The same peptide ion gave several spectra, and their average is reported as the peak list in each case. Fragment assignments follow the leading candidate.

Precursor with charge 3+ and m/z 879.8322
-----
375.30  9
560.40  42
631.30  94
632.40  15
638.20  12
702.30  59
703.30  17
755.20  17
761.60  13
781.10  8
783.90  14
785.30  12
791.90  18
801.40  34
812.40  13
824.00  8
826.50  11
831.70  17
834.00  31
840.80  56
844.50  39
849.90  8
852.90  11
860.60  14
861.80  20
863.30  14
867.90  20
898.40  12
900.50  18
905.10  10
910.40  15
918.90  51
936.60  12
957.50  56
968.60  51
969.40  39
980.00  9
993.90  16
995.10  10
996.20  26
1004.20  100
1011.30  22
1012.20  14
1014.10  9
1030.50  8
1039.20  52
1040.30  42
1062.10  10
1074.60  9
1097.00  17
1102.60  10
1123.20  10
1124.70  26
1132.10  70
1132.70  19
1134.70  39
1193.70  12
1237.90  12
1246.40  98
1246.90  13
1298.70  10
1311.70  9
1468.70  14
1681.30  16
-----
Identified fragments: b22++ at 1004.20, b27++ at 1246.40, y6 at 631.30, b25++ at 1132.10, y7 at 702.30, b18++ at 840.80, y10 at 957.50, b20++ at 918.90, b21++ at 968.60, y5 at 560.40, y8 at 801.40, b17++ at 791.90, y9 at 900.50, y7 iso1 at 703.30, y6 iso1 at 632.40, b19-H2O++ at 860.60, b16 at 1468.70, y16-H2O++ at 761.60, b9 at 785.30, b10 at 898.40, b13-H2O at 1193.70, b25-H2O++ at 1123.20, b14 at 1298.70, y3 at 375.30
Peptide call: ASVLGANDGILSLSGLLVGVVAANADIK - good, 90%
Mods: none | Chemical formula: C116H201N31O38 | Calculated mass: 2636.4749 Da | Protein match: Fe(2+)/Mn(2+) transporter pcl1 (pcl1, Q9P6J2) | Residues: 23-50 | Taxon: Schizosaccharomyces pombe | Order not shown by the fragments: A1-G9, L11-S14, G15-L16, N24-A25, D26-I27

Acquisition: The sample material stems from Schizosaccharomyces pombe. Fragmentation mode: CID. Expect fragment mass errors of up to 0.5 m/z.